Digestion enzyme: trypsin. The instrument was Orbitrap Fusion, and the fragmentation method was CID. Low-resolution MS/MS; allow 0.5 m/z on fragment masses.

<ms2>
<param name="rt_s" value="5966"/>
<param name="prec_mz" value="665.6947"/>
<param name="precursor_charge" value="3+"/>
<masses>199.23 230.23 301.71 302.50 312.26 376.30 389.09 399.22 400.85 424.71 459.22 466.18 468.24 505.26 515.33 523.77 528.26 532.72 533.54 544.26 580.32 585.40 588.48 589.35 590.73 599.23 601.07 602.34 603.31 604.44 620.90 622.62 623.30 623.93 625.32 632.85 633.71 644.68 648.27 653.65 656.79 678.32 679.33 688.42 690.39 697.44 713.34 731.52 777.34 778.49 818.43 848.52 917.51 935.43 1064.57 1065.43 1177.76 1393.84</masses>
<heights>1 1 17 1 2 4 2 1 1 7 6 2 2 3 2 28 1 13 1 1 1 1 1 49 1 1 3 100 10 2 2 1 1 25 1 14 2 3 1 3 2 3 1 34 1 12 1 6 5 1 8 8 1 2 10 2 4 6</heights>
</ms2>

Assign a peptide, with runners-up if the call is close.
- [TMT6plex]-EGVYVASELSEPEK[TMT6plex] - 99%

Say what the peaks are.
[(376.30, "y1"), (505.26, "y2"), (602.34, "y3"), (301.71, "y3++"), (731.52, "y4"), (818.43, "y5"), (678.32, "b4"), (777.34, "b5"), (848.52, "b6"), (935.43, "b7"), (1064.57, "b8"), (532.72, "b8++"), (1177.76, "b9"), (589.35, "b9++"), (632.85, "b10++"), (1393.84, "b11"), (697.44, "b11++"), (601.07, "y9-H2O++"), (459.22, "b7-H2O++"), (523.77, "b8-H2O++"), (623.93, "b10-H2O++"), (688.42, "b11-H2O++"), (603.31, "y3 M+1"), (679.33, "b4 M+1"), (778.49, "b5 M+1"), (1065.43, "b8 M+1")]

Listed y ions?
y1, y2, y3, y4 and y5.

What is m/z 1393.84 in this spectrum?
That's b11 at m/z 1393.84, in other words the first 11 residues (EGVYVASELSE), charge 1+.

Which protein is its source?
Stromal cell-derived factor 2 (PAPYR_3825, A0ABQ8UPZ2), residues 216 to 229.